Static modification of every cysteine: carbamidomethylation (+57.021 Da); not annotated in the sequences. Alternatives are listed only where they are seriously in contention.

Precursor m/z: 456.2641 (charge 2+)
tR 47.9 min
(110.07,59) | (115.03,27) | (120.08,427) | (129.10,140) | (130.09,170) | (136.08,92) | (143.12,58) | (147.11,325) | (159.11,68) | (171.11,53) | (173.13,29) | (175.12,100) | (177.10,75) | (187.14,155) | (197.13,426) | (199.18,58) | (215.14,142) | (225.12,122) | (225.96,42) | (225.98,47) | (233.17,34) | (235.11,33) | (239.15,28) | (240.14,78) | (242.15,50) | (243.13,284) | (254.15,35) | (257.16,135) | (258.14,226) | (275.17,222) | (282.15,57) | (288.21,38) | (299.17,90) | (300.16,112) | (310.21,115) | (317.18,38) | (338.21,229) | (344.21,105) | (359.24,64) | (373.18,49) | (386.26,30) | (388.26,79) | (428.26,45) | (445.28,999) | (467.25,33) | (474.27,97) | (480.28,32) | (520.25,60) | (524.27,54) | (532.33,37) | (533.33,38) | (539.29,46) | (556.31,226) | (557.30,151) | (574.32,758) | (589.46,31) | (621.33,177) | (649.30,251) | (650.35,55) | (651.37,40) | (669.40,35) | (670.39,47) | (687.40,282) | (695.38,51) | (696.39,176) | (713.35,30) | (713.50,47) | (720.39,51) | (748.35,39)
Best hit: [-17.0265]-QLLEGLQK
ID confidence: 0.99
PTMs: cyclisation to pyroglutamate on the N-terminus
Chemical formula: C41H70N10O13
Monoisotopic mass: 910.5124 Da
Error: +1.4 ppm
Intensity explained: 64%
Bonds covered: 6 of 7
Protein match: Tetraspanin (LOC118287442, A0A2U9B330)
Location: 128-135
Organism: Scophthalmus maximus
Measured neutral mass: 910.514 Da
Ions assigned:
  147.11 y1
  275.17 y2
  388.26 y3
  445.28 y4
  574.32 y5
  687.40 y6
  344.21 y6²⁺
  225.12 b2
  338.21 b3
  467.25 b4
  524.27 b5
  129.10 y1-H2O
  130.09 y1-NH3
  257.16 y2-H2O
  258.14 y2-NH3
  556.31 y5-H2O
  669.40 y6-H2O
  197.13 a2
  310.21 a3
  143.12 internal GL-CO
  171.11 internal GL
  215.14 internal LE-CO
  242.15 internal LQ
  243.13 internal LE
  282.15 internal LEG-H2O
  299.17 internal GLQ
  300.16 internal LEG

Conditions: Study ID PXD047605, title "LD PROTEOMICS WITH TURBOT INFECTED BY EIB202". organism=Scophthalmus maximus. Recorded for this sample: material: liver lipid droplets; time: 48 hours post-injection; treatment: PBS injection (control). Protease used: trypsin. Instrument used: Q Exactive HF. Fragmentation used: HCD.